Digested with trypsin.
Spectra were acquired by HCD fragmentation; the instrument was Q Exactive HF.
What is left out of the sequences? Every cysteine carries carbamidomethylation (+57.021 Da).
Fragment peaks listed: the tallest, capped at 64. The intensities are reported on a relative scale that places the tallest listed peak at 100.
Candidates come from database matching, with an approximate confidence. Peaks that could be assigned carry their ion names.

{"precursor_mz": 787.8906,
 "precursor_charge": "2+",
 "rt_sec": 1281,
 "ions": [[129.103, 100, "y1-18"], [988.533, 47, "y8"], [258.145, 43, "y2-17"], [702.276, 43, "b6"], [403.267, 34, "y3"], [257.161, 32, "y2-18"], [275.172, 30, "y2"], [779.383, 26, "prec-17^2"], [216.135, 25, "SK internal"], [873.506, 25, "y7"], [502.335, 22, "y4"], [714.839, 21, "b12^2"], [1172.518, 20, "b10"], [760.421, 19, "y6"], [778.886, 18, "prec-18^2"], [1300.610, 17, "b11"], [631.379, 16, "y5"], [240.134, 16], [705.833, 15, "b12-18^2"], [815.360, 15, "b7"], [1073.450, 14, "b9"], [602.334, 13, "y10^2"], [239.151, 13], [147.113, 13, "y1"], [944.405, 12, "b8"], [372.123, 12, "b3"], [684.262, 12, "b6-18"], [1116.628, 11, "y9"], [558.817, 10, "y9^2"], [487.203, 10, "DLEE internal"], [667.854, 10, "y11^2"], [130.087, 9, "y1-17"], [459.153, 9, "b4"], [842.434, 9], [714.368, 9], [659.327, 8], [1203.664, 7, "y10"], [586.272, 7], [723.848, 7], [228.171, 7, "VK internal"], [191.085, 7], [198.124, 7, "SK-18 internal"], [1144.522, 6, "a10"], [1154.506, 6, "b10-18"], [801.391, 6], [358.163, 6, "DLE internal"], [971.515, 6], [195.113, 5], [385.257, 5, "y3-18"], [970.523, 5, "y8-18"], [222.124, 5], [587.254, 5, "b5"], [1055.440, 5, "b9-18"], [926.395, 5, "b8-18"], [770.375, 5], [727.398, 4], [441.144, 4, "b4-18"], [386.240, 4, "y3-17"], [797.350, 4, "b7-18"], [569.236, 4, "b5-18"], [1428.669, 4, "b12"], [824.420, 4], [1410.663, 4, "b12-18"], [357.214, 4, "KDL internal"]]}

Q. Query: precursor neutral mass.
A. The expression (m/z − 1.00728) × 2 evaluates to 1573.767 Da.

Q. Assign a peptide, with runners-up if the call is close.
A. [-17.0265]-QEMSKDLEEVKQK
Certainty: 99%

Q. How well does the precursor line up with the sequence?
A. The calculated m/z is 787.8902, so the error is +0.6 ppm.

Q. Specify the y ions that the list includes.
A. y1, y2, y3, y4, y5, y6, y7, y8, y9, y10 and y11.

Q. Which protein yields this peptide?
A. Apolipoprotein A-I (APOA1, A0A452S0P0, Ursus americanus), residues 107 to 119; it is shared, with other genes numbering 1.